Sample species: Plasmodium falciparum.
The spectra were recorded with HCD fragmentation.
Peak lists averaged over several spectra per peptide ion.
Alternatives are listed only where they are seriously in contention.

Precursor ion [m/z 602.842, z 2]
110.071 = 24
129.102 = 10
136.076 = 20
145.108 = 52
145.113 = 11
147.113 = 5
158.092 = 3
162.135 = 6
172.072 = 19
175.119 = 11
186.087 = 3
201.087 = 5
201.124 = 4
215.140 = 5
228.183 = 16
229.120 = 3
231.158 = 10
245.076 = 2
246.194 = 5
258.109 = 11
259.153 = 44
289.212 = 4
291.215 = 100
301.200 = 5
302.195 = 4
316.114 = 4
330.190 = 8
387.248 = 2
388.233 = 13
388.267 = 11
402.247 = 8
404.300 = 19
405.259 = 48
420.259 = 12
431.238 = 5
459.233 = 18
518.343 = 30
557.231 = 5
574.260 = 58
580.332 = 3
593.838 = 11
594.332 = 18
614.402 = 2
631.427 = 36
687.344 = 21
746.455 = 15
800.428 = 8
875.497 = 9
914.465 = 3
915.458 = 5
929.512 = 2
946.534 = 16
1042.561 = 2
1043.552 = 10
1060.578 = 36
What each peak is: 291.22 -> y1 +K(+144.10), 405.26 -> y2 +N, 518.34 -> y3 +L, 631.43 -> y4 +L, 746.46 -> y5 +D, 875.50 -> y6 +E, 946.53 -> y7 +A, 259.15 -> b1 +(+144.10)-N, 330.19 -> b2 +A, 459.23 -> b3 +E, 574.26 -> b4 +D, 687.34 -> b5 +L, 800.43 -> b6 +L, 914.47 -> b7 +N, 387.25 -> y2-H2O, 388.23 -> y2-NH3, 614.40 -> y4-NH3, 929.51 -> y7-NH3, 557.23 -> b4-NH3, 231.16 -> a1, 302.20 -> a2, 431.24 -> a3, 593.84 -> precursor-H2O^2, 594.33 -> precursor-NH3^2, 201.09 -> AE internal, 201.12 -> DL-CO internal, 229.12 -> DL internal, 245.08 -> ED internal, 316.11 -> AED internal, 145.11 -> intact tag
Top hit: (+144.10)-NAEDLLNK(+144.10) [almost certain, 99%]
Mods: an iTRAQ 4-plex tag on the N-terminus and an iTRAQ 4-plex tag on K8
Formula: C46[13C]6H89N13[15N]2O17
Explained intensity: 68%
Backbone bonds with an ion: 7 of 7
Stretches of unproven order: none